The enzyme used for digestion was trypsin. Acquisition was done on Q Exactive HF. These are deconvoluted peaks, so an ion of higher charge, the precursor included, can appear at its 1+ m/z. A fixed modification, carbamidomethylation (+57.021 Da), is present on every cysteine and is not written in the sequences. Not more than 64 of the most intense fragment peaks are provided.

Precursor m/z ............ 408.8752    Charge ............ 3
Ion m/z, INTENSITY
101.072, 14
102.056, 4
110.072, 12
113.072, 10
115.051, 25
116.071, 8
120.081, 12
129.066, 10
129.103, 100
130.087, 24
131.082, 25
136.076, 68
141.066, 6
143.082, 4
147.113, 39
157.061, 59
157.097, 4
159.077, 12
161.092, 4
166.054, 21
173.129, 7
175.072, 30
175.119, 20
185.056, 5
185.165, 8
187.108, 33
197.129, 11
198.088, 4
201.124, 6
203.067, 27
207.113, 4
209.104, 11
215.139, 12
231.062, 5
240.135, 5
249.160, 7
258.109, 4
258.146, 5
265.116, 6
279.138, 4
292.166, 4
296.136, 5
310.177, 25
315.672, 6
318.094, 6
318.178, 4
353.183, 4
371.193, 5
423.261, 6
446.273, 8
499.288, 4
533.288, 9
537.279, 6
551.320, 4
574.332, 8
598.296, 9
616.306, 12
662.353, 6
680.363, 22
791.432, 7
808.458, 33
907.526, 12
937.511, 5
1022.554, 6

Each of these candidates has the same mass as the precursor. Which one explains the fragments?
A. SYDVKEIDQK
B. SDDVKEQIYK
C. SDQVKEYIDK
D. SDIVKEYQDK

Final answer: B, SDDVKEQIYK.

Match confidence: confident
Assigned peaks: Q immonium 101.072; E immonium 102.056; y1-H2O 129.103; y1-NH3 130.087; Y immonium 136.076; y1 147.113; a2 175.072; b2-H2O 185.056; b2 203.067; y2-H2O 292.166; y2 310.177; b3 318.094; int EQI-H2O 353.183; int EQI 371.193; y3 423.261; int KEQI 499.288; y4 551.320; y5-H2O 662.353; y5 680.363; y6-NH3 791.432; y6 808.458; y7 907.526; y8 1022.554